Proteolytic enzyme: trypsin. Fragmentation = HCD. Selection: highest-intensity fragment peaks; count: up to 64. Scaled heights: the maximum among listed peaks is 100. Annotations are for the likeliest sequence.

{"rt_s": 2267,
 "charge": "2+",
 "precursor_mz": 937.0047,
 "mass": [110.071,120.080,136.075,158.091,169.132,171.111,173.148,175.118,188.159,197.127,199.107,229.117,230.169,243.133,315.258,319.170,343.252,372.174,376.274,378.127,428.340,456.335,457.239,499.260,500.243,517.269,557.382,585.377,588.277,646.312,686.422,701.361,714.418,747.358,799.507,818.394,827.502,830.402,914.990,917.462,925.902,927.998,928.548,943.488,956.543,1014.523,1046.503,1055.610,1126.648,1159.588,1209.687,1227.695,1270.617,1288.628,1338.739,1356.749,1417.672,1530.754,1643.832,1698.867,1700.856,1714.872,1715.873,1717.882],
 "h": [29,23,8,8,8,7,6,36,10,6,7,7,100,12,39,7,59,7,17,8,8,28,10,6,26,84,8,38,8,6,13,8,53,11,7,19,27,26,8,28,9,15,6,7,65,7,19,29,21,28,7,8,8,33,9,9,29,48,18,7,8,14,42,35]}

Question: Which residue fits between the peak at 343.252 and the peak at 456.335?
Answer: The interval measures 113.083 and matches leucine or isoleucine (L/I), residue mass 113.084.

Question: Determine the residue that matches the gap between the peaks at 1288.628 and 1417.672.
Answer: Taking the difference yields 129.044, in agreement with glutamate (E), residue mass 129.043.

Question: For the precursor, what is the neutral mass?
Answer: 1871.995 Da, calculated as (m/z − 1.00728) × 2.

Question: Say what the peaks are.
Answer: y1 175.118 | y3 319.170 | y5 517.269 | y6 646.312 | y7 747.358 | y8 818.394 | y9 917.462 | y10 1046.503 | y11 1159.588 | y12 1288.628 | y13 1417.672 | y14 1530.754 | b1 343.252 | b2 456.335 | b3 585.377 | b4 714.418 | b5 827.502 | b6 956.543 | b7 1055.610 | b8 1126.648 | b9 1227.695 | y1-NH3 158.091 | y5-H2O 499.260 | y5-NH3 500.243 | y12-H2O 1270.617 | b9-H2O 1209.687 | a1 315.258 | a2 428.340 | a3 557.382 | a4 686.422 | a5 799.507 | a6 928.548 | parent-H2O++ 927.998 | VA internal 171.111 | PT internal 199.107 | EV internal 229.117 | LE internal 243.133 | LEE internal 372.174 | tag ion 230.169

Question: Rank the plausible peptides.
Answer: [+229.1629]-LLEELEVATEPTGSR (secure, 99%)

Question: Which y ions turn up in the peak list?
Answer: y1, y3, y5, y6, y7, y8, y9, y10, y11, y12, y13 and y14.

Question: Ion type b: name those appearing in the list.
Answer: b1, b2, b3, b4, b5, b6, b7, b8 and b9.

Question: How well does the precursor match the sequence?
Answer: The calculated m/z comes out at 937.0094, for an error of -5.1 ppm.

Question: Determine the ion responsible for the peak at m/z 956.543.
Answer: The ion observed at m/z 956.543 is b6. It represents the first 6 residues (LLEELE), charge 1+.